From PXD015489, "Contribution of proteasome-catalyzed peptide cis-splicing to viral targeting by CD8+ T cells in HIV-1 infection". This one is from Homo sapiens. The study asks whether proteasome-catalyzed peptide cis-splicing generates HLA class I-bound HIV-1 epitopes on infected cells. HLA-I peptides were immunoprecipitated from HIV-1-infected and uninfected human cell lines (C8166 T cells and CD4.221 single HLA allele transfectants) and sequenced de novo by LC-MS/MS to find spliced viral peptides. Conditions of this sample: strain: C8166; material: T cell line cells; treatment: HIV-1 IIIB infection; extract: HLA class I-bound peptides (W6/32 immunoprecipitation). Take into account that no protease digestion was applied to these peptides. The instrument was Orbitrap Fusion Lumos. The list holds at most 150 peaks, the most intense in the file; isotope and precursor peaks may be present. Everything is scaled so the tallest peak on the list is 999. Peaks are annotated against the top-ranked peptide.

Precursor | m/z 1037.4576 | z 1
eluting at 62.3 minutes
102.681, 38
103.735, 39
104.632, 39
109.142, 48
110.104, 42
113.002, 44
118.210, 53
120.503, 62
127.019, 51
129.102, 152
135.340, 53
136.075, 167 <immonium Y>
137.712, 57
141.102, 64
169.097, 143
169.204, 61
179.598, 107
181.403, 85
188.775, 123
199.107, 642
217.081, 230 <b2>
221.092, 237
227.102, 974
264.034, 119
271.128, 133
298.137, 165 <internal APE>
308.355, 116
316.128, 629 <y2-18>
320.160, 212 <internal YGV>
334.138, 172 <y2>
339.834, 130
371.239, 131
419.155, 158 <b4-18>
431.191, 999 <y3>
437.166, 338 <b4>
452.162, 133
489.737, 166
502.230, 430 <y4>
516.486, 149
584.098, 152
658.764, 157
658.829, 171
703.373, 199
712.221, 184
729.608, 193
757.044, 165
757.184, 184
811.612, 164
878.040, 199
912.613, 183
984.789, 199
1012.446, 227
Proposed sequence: SEYGVAPEW - 99%
Modifications: none
Calculated monoisotopic mass: 1036.4502 Da
Mass error: +0.1 ppm
Intensity explained: 35%
Bond coverage: 5 of 8
Protein: Chromodomain-helicase-DNA-binding protein 9 (CHD9, Q3L8U1)
Position in protein: 2591-2599
Order not shown by the fragments: S1-E2, Y3-G4, E8-W9